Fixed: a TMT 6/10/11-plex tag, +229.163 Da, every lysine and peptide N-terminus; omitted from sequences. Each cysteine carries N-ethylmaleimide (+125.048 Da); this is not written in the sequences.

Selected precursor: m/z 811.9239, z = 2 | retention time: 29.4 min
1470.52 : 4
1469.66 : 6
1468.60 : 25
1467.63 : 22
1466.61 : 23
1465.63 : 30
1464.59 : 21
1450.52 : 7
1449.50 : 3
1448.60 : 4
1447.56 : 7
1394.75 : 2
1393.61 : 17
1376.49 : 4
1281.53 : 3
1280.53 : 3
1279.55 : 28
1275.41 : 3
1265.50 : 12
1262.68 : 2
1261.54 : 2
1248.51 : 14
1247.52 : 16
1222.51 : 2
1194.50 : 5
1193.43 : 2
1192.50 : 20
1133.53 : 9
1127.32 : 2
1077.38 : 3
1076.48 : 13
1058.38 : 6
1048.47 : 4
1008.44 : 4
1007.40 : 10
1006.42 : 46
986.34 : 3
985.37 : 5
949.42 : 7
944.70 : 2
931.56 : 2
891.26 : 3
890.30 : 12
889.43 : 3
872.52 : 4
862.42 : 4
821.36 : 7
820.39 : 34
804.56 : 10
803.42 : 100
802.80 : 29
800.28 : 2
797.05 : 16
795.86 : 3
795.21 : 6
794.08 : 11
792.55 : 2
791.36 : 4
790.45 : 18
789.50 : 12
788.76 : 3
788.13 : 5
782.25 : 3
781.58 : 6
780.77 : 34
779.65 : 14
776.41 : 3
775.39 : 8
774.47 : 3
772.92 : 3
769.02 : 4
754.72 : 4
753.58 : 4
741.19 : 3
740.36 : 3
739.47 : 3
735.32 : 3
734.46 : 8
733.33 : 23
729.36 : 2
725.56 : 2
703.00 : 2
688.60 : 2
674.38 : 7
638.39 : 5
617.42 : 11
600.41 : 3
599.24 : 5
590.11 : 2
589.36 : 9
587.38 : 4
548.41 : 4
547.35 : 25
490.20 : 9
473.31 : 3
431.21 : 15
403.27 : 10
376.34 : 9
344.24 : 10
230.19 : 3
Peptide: NSWGESWGNK [confident]
Chemical formula: C67[13C]8H109N17[15N]2O21; Precursor mass error: +4.8 ppm; Cleavages seen: 9 of 9; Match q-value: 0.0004; Protein match: Cathepsin K (Ctsk, P55097); Residues: 296-305; Taxon: Mus musculus; Neutral mass: 1621.833 Da; Order not shown by the fragments: none
Fragment assignments:
1006.42 → y7
820.39 → y5
802.80 → p-H2O++
1279.55 → y9
547.35 → y3
733.33 → y4
1192.50 → y8
1247.52 → b9
431.21 → b2
1248.51 → b9 isotope
1076.48 → b7
890.30 → b6
617.42 → b3
1007.40 → y7 isotope
403.27 → a2
344.24 → b1
589.36 → a3
490.20 → y2
376.34 → y1
1133.53 → b8
734.46 → y4 isotope
821.36 → y5 isotope
949.42 → y6
674.38 → b4
1058.38 → b7-H2O
599.24 → b3-H2O
1048.47 → a7
548.41 → y3 isotope
862.42 → a6
1280.53 → y9 isotope
1077.38 → b7 isotope
891.26 → b6 isotope
473.31 → y2-NH3
600.41 → b3-H2O isotope
1193.43 → y8 isotope
1261.54 → y9-H2O

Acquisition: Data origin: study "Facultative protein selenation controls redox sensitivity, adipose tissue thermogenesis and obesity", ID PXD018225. This one is from Mus musculus. Digestion enzyme: trypsin. The measurements used LTQ Orbitrap Velos as the mass spectrometer and CID for fragmentation. The fragment scans are low resolution (about ±0.5 m/z).